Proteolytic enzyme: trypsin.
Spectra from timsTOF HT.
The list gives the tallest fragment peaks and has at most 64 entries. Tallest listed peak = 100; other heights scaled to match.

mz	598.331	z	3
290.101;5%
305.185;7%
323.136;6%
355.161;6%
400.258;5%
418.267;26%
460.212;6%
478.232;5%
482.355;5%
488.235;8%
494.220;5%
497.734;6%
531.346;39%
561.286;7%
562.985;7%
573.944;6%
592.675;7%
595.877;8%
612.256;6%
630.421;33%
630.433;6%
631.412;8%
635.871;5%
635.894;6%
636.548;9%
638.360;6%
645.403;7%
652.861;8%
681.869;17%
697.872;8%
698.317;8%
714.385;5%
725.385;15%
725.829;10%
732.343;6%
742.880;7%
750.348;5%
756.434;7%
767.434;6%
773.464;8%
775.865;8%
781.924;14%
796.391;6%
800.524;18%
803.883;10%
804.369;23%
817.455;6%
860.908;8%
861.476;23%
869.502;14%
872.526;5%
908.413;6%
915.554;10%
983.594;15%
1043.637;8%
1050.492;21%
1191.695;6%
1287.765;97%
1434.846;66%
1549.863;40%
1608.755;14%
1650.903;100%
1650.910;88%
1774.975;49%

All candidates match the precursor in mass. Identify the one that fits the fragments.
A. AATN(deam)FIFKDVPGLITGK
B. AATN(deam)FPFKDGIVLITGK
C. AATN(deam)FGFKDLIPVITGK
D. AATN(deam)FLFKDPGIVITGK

It's B: AATN(deam)FPFKDGIVLITGK. How many b and y ions match? 8 for A, 14 for B, 7 for C and 8 for D.

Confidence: 90%
Assignments: 1287.77 -> y12+; 1650.91 -> y15+; 1434.85 -> y13+; 1549.86 -> y14+; 531.35 -> y5+; 630.42 -> y6+; 418.27 -> y4+; 861.48 -> y16++; 1050.49 -> b10+; 800.52 -> y8+; 915.55 -> y9+; 488.24 -> b9-H2O++; 1043.64 -> y10+; 305.19 -> y3+; 817.46 -> y15-NH3++; 732.34 -> b7-H2O+; 400.26 -> y4-H2O+; 750.35 -> b7+; 635.87 -> y12-NH3++